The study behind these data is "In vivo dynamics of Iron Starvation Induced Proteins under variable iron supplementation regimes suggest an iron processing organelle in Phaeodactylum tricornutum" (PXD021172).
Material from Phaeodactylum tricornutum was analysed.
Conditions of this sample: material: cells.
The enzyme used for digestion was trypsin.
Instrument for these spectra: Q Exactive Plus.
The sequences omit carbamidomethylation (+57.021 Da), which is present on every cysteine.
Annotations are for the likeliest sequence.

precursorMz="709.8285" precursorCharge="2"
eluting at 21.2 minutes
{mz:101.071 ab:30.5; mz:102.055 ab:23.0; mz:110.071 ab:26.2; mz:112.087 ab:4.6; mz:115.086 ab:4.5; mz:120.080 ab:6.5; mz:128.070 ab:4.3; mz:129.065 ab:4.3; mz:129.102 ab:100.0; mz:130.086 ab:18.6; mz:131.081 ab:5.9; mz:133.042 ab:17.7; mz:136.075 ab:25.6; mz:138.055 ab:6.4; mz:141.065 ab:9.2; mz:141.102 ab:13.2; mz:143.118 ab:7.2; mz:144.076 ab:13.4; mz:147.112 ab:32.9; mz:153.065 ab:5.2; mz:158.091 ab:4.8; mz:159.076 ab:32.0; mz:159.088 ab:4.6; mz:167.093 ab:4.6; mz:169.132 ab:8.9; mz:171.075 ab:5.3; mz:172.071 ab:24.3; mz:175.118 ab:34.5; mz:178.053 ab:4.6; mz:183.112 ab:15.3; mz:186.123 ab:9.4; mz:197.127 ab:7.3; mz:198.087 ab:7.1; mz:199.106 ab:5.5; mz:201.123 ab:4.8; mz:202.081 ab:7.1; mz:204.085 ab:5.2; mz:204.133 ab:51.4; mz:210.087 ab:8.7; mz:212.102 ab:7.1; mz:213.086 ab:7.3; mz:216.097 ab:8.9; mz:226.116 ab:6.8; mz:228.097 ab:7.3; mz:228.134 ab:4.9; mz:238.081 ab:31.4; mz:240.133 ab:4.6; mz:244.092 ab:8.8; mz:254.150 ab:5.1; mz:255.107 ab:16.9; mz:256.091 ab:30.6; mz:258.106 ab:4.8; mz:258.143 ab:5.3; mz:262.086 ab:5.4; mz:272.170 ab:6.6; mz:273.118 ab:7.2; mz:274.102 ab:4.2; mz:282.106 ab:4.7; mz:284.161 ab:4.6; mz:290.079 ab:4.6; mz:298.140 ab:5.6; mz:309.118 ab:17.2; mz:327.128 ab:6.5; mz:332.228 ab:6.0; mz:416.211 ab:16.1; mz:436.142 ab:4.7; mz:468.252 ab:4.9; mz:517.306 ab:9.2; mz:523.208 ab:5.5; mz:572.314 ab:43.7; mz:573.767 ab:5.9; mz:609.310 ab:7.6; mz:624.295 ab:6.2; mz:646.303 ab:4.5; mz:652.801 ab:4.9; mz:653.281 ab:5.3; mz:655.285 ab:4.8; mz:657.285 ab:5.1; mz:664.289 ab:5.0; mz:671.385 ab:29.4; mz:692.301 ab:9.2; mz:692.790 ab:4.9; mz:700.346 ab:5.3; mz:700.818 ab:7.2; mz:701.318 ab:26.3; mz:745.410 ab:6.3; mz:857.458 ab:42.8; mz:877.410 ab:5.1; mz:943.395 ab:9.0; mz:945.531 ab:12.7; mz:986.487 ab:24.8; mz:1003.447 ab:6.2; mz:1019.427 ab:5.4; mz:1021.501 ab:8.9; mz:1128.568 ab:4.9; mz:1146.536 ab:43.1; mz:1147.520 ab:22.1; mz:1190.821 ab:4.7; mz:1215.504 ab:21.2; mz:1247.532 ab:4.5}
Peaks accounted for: 147.112 [y(1)] | 204.133 [y(2)] | 416.211 [y(4)] | 572.314 [y(5)] | 671.385 [y(6)] | 857.458 [y(7)] | 986.487 [y(8)] | 1146.536 [y(9)] | 573.767 [y(9)(2+)] | 624.295 [y(10)(2+)] | 652.801 [y(11)(2+)] | 172.071 [b(2)] | 273.118 [b(3)] | 1003.447 [b(8)] | 1215.504 [b(10)] | 129.102 [y(1)-H2O] | 130.086 [y(1)-NH3] | 186.123 [y(2)-H2O] | 255.107 [b(3)-H2O] | 256.091 [b(3)-NH3] | 144.076 [a(2)] | 700.818 [p-H2O(2+)] | 701.318 [p-NH3(2+)] | 468.252 [int. VRPD] | 102.055 [Imm-E] | 112.087 [Imm-R-NH3] | 133.042 [Imm-C(cam)] | 159.088 [Imm-W]
Top hit: NGTCEWVRPDGK
How sure: 0.99
Alternative assignments: none close
PTMs: only the fixed ones
Elemental formula: C59H91N19O20S
Precursor error: +1.1 ppm
Backbone bonds with an ion: 10 of 11
From protein: S-adenosylmethionine synthase (PHATRDRAFT_bd913, B7S466)
Protein positions: 157-168
Organism: Phaeodactylum tricornutum
Measured neutral mass: 1417.642 Da